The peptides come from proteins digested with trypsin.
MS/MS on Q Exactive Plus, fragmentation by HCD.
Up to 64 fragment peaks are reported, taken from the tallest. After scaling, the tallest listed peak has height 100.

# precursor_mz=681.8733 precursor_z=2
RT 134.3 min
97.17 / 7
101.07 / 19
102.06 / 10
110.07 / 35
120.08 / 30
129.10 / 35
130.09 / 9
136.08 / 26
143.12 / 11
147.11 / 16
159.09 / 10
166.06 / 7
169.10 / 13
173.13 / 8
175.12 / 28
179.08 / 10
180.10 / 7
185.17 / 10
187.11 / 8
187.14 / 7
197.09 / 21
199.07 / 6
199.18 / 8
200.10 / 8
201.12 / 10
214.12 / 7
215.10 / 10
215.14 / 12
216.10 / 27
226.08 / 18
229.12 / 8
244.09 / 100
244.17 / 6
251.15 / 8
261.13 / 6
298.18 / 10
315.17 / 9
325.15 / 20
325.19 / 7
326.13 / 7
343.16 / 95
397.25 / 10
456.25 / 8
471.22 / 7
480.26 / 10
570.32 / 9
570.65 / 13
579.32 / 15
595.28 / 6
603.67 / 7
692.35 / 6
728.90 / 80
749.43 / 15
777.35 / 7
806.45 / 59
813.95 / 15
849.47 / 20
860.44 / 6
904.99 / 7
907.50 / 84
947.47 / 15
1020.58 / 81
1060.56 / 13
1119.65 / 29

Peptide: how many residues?
Its length is 12 residues.

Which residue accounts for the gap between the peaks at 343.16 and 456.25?
The difference is 113.09, which corresponds to leucine or isoleucine (L/I), residue mass 113.08.

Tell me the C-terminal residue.
It is arginine (R).

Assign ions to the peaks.
175.12 y1+ +R; 579.32 y4+ +YQL; 749.43 y6+ +GI; 806.45 y7+ +G; 907.50 y8+ +T; 1020.58 y9+ +L; 1119.65 y10+ +V; 244.09 b2+ +NE; 343.16 b3+ +V; 456.25 b4+ +L; 226.08 b2-H2O+; 325.15 b3-H2O+; 326.13 b3-NH3+; 216.10 a2+; 315.17 a3+; 187.14 internal LT-CO; 201.12 internal EV-CO; 215.14 internal LT; 229.12 internal EV; 101.07 Q immonium; 102.06 E immonium; 136.08 Y immonium

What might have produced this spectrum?
#1 NEVLTGGIYQLR, very strong, 99%

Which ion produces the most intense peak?
The identity of the m/z 244.09 peak is b2+: the first 2 residues (NE), charge 1+.